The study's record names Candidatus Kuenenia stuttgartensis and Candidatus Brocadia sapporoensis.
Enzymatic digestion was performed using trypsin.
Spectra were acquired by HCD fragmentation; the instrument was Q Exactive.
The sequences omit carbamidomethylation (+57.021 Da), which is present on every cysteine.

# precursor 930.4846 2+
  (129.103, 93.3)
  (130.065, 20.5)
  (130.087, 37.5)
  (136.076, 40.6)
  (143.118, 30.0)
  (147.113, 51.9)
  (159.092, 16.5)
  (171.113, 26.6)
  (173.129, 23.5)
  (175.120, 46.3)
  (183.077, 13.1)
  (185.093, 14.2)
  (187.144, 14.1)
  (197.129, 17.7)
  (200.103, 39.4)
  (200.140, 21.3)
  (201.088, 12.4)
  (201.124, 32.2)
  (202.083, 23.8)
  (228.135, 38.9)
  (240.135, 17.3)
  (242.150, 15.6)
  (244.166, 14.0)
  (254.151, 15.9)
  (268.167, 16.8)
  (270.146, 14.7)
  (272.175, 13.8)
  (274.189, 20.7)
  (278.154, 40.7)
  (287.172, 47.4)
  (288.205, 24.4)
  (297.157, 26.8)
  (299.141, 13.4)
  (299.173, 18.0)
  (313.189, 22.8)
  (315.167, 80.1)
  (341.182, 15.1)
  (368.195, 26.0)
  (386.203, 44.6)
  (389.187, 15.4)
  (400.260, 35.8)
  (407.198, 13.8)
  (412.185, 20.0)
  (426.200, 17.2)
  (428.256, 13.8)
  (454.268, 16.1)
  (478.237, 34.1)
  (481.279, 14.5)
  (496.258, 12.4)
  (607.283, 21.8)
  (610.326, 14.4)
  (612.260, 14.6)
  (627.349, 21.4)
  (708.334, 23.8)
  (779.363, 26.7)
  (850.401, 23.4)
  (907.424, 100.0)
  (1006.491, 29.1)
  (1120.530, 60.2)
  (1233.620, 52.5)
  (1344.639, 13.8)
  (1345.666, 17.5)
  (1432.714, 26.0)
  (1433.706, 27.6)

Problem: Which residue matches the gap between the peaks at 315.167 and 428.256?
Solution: The step is 113.089; leucine or isoleucine (L/I) has residue mass 113.084 and matches it.

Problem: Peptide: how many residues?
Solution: The peptide is 19 residues long.

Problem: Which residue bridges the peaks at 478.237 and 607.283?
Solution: The gap comes to 129.046. The residue that fits is glutamate (E), residue mass 129.043.

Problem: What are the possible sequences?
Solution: LSGGIAQINVGAATEAEMK
Probability correct: 99%

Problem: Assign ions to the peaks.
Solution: 129.103 = y(1)-H2O, 130.087 = y(1)-NH3, 143.118 = internal GI-CO, 147.113 = y(1), 171.113 = internal GI, 173.129 = a(2), 183.077 = internal EA-H2O, 200.103 = internal AQ, 200.140 = internal IN-CO, 201.088 = internal EA, 201.124 = b(2), 202.083 = internal SGG, 228.135 = internal IN, 240.135 = b(3)-H2O, 242.150 = internal QI, 278.154 = y(2), 287.172 = a(4), 297.157 = b(4)-H2O, 299.173 = internal GGIA, 313.189 = internal IAQ, 315.167 = b(4), 389.187 = y(3)-H2O, 400.260 = a(5), 407.198 = y(3), 428.256 = b(5), 478.237 = y(4), 481.279 = b(6)-H2O, 607.283 = y(5), 610.326 = b(7)-NH3, 627.349 = b(7), 779.363 = y(7), 850.401 = y(8), 907.424 = y(9), 1006.491 = y(10), 1120.530 = y(11), 1233.620 = y(12), 1344.639 = y(13)-NH3, 1432.714 = y(14), 1433.706 = y(14) 13C

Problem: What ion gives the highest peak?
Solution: At m/z 907.424 the ion is y(9), which denotes the last 9 residues (GAATEAEMK), charge 1+.

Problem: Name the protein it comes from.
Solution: Chaperonin GroEL (groEL, Q1PZK4, Kuenenia stuttgartiensis), residues 372 to 390.

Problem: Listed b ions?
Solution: b2, b4, b5 and b7.

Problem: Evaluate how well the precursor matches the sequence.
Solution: The computed m/z is 930.4802; the error is therefore +4.7 ppm.